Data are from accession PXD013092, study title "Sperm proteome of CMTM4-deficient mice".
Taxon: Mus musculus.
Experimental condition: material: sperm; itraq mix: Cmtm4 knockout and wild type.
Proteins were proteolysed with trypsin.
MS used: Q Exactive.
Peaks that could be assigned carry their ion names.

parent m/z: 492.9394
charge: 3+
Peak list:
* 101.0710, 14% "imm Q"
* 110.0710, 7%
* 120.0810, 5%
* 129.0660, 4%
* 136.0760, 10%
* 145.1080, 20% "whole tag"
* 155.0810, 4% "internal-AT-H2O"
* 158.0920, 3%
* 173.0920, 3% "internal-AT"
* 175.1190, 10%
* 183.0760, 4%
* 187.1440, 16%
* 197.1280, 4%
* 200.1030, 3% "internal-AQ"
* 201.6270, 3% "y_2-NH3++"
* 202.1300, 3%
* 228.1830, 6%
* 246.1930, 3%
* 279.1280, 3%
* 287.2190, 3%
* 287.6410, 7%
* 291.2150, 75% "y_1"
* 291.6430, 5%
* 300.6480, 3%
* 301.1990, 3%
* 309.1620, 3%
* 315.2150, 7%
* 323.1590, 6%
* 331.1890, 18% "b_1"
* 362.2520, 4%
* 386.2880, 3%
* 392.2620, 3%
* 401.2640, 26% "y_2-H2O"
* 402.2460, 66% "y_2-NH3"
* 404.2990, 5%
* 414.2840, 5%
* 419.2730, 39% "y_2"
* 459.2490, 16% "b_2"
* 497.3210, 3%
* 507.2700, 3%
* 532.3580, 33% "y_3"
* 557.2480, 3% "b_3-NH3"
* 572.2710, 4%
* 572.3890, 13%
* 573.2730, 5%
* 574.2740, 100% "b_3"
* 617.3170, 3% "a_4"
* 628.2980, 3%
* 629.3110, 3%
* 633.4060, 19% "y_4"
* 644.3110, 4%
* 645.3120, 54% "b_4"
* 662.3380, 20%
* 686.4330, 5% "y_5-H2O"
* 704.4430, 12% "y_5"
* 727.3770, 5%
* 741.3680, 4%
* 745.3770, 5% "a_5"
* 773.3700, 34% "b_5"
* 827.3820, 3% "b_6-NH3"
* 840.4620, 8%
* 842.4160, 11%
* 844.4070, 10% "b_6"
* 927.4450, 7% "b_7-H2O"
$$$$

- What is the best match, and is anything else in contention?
  (+144.10)-WQDAQATLQK(+144.10) (prob. 0.99)

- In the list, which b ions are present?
  b1, b2, b3, b4, b5 and b6.

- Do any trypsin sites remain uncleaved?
  Missed sites: 0.